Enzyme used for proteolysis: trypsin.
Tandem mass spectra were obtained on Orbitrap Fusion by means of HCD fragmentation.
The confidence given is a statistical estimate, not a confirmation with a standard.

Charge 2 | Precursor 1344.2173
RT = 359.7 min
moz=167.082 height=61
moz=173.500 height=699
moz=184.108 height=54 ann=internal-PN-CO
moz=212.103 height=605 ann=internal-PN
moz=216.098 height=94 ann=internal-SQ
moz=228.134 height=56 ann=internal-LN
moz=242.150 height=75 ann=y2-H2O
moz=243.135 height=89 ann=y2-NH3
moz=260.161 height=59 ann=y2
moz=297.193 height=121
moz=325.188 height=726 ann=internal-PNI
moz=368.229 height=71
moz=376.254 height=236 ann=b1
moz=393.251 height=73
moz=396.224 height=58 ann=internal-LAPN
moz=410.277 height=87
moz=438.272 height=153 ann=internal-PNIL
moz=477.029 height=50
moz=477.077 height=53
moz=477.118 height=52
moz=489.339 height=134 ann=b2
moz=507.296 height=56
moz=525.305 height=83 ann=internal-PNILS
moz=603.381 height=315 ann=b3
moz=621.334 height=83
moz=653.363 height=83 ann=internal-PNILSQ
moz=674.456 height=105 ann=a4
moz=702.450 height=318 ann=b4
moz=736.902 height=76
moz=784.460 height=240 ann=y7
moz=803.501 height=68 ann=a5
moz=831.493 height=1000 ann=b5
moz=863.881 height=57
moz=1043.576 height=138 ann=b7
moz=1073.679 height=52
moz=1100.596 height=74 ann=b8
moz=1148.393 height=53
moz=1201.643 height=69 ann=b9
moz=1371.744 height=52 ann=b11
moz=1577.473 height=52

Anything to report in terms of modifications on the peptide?
Yes, the following: a TMTpro tag on the N-terminus and carbamidomethylation on C13.

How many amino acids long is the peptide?
23 residues.

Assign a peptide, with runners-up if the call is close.
(+304.21)-ALNVEPDGTGLTC(+57.02)SLAPNILSQL
Reliability: confident
Other candidates: n/a

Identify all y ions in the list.
y2 and y7.

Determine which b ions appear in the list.
b1, b2, b3, b4, b5, b7, b8, b9 and b11.

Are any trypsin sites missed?
Missed cleavages: none.